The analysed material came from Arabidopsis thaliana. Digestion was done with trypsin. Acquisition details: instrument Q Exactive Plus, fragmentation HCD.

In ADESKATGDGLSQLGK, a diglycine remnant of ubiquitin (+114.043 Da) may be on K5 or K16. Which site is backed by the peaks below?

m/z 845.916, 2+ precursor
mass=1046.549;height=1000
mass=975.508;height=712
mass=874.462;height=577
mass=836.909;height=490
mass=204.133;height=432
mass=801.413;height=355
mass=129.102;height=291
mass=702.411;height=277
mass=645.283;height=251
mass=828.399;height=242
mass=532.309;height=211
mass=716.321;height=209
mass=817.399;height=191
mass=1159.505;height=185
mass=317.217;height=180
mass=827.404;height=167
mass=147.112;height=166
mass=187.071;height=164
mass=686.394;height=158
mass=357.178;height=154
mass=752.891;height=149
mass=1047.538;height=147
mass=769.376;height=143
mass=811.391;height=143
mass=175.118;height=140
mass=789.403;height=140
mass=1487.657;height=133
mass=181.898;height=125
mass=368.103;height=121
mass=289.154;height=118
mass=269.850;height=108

Site = K5; peptide = ADESK(+114.04)ATGDGLSQLGK. With the modification on K5 there is a fit to y9 at 874.462, y10 at 975.508 and y11 at 1046.549; with it on K16 there is not.

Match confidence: 99%
Peak identities: 129.102 -> y1-H2O, 147.112 -> y1, 187.071 -> b2, 204.133 -> y2, 317.217 -> y3, 532.309 -> y5, 645.283 -> b5, 702.411 -> y7, 716.321 -> b6, 752.891 -> y14++, 836.909 -> p-H2O++, 874.462 -> y9, 975.508 -> y10, 1046.549 -> y11